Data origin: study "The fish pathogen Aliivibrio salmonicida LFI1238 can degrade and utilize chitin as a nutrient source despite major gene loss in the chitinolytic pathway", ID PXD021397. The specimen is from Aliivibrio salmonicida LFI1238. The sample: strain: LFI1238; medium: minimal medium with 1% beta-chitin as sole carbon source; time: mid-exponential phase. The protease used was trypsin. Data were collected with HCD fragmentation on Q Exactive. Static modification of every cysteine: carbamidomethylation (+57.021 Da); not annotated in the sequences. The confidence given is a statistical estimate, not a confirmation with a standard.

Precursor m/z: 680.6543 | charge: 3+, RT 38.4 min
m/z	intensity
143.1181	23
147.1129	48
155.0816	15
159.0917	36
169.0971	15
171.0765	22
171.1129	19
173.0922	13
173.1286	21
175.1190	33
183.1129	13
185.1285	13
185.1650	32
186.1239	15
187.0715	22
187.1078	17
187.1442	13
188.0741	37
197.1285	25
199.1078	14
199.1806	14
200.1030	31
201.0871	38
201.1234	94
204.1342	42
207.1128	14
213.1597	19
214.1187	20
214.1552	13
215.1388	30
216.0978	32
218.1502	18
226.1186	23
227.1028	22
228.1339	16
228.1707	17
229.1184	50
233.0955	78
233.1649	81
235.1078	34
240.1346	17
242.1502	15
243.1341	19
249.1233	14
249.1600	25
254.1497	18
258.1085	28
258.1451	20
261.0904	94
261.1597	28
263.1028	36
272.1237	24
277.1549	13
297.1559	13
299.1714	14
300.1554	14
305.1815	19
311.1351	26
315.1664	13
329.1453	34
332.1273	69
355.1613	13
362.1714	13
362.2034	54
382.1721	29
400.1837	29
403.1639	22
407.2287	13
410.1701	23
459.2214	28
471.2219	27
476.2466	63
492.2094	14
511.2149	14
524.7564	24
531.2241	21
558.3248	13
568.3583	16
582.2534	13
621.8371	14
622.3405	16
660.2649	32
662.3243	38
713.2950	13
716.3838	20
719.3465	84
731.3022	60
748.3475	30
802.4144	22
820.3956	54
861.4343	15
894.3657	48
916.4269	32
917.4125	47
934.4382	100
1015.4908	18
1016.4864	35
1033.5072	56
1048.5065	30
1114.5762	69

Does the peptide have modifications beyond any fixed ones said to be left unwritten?
Negative.

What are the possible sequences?
MEAAGAEAYIVNTGWNGTGK, 99%

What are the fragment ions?
y9 934.4382
b2 261.0904
y7 719.3465
a2 233.0955
b3 332.1273
y5 476.2466
b8 731.3022
y10 1033.5072
y4 362.2034
y8 820.3956
y1 147.1129
b9 894.3657
y9-NH3 917.4125
y2 204.1342
y6 662.3243
internal EA 201.0871
W immonium 159.0917
y10-NH3 1016.4864
internal AY 235.1078
internal EAAG 329.1453
internal NT 216.0978
b7 660.2649
y9-H2O 916.4269
internal IV-CO 185.1650
internal AAG 200.1030
y5-NH3 459.2214
internal GAE 258.1085
internal YI-CO 249.1600
internal EAA 272.1237
b4 403.1639
b6 531.2241
internal VN 214.1187
internal IV 213.1597
y3 305.1815
y10-H2O 1015.4908
y2-NH3 187.1078
y2-H2O 186.1239
internal AY-CO 207.1128
internal YI 277.1549
internal VNT-H2O 297.1559
y4-NH3 2+ 173.0922
b8-H2O 713.2950
internal VNT 315.1664

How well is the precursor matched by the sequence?
Against the calculated m/z of 680.6546, the error is -0.4 ppm.

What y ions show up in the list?
y1, y2, y3, y4, y5, y6, y7, y8, y9 and y10.

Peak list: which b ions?
b2, b3, b4, b6, b7, b8 and b9.